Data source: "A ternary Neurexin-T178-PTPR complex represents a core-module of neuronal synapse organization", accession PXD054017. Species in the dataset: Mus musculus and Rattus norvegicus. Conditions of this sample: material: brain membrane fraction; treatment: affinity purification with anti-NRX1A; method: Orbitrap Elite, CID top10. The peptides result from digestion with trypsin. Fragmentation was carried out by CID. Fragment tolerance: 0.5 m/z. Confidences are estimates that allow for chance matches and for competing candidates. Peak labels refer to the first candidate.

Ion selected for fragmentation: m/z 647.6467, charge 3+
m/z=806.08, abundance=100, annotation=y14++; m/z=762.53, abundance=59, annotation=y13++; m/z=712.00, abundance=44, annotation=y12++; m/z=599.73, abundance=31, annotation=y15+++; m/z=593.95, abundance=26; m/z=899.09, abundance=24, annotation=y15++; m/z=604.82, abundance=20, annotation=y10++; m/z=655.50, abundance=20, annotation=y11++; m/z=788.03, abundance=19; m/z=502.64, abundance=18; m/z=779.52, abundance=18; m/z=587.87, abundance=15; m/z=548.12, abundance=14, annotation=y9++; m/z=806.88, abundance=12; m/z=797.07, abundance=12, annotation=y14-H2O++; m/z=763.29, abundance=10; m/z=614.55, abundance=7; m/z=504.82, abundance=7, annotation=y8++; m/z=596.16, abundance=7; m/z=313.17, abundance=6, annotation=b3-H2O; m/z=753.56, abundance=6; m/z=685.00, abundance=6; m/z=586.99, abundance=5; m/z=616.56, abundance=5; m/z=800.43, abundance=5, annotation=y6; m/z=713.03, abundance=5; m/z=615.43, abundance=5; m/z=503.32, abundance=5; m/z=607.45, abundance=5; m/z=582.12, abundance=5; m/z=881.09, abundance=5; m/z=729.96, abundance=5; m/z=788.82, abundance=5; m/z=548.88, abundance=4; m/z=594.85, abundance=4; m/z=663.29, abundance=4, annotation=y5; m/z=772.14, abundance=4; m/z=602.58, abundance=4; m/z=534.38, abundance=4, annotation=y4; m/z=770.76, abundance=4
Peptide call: GSWSTLTLSHAHEVC(cam)QK (confidence 0.99)
PTMs: carbamidomethylation on C15; Formula: C83H129N25O27S; Calculated monoisotopic mass: 1939.9210 Da; Order taken from the database: G1-S2, H10-A11, V14-K17